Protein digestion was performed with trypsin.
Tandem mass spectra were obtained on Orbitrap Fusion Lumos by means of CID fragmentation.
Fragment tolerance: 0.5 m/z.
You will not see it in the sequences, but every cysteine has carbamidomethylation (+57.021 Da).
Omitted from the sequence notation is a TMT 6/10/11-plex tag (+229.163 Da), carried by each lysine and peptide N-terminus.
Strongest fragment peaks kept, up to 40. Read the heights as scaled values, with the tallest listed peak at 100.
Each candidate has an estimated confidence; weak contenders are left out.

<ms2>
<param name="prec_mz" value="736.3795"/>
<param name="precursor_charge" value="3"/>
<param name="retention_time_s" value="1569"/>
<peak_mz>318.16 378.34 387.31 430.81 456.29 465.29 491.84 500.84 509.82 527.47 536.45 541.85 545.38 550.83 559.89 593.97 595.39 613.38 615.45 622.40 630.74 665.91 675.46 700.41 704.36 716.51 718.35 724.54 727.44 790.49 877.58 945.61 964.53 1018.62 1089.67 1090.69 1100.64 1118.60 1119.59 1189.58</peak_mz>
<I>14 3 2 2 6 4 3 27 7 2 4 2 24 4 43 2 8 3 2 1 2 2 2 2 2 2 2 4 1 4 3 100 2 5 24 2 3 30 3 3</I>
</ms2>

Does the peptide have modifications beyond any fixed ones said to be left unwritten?
No, none.

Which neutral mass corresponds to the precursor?
From (m/z − 1.00728) × 3 we get 2206.117 Da.

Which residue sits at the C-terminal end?
Aspartate, D.

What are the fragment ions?
m/z 318.16: y3 +PSD
m/z 675.46: y4 +K
m/z 790.49: y5 +D
m/z 877.58: y6 +S
m/z 964.53: y7 +S
m/z 1118.60: y9 +PG
m/z 559.89: y9(2+)
m/z 1189.58: y10 +A
m/z 595.39: y10(2+)
m/z 615.45: b4
m/z 716.51: b5 +T
m/z 1018.62: b9
m/z 509.82: b9(2+)
m/z 1089.67: b10 +A
m/z 545.38: b10(2+)
m/z 593.97: b11(2+) +P
m/z 945.61: b16(2+)
m/z 1100.64: y9-H2O
m/z 550.83: y9-H2O(2+)
m/z 500.84: b9-H2O(2+)
m/z 536.45: b10-H2O(2+)
m/z 613.38: b12-H2O(2+)
m/z 1090.69: b10 M+1
m/z 1119.59: y9 M+1

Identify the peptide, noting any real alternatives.
TVNATGSSAAPGSSDKPSD [0.99]

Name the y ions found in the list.
y3, y4, y5, y6, y7, y9 and y10.